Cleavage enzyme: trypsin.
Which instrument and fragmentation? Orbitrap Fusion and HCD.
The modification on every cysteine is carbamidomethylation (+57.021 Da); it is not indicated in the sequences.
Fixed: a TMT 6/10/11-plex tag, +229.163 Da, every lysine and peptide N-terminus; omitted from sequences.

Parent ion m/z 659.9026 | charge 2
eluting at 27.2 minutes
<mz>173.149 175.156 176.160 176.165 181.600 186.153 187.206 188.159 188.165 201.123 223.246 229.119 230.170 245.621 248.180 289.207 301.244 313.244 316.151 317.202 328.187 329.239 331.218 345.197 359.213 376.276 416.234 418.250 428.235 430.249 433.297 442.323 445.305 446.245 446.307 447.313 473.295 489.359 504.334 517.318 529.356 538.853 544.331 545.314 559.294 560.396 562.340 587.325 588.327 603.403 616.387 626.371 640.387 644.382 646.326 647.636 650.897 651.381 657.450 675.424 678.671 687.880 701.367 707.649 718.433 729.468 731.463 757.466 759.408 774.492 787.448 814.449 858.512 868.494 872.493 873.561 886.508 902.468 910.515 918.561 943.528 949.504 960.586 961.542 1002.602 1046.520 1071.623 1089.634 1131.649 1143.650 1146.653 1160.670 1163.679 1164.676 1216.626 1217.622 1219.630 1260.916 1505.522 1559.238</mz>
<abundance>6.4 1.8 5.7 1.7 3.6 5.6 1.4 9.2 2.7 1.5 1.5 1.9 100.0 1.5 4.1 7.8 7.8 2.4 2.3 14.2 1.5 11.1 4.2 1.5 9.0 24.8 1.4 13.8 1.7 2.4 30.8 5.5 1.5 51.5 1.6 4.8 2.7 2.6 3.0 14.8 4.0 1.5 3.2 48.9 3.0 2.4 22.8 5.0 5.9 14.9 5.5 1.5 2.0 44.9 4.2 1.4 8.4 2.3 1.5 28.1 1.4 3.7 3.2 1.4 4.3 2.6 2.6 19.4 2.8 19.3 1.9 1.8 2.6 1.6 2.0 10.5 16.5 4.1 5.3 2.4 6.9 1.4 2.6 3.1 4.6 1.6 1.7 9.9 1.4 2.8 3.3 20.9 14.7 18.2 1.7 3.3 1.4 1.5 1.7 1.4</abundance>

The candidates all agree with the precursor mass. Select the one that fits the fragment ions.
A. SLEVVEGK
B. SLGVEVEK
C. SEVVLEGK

C fits best.

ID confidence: very strong
Ion assignments: 201.123 (EV-28 internal); 229.119 (EV internal); 230.170 (whole tag); 289.207 (a1); 317.202 (b1); 328.187 (EVV internal); 376.276 (y1); 418.250 (a2); 428.235 (b2-18); 433.297 (y2); 446.245 (b2); 517.318 (a3); 544.331 (y3-18); 545.314 (b3); 562.340 (y3); 616.387 (a4); 626.371 (b4-18); 644.382 (b4); 650.897 (parent-18^2); 675.424 (y4); 729.468 (a5); 757.466 (b5); 774.492 (y5); 858.512 (a6); 868.494 (b6-18); 873.561 (y6); 886.508 (b6); 943.528 (b7); 1002.602 (y7)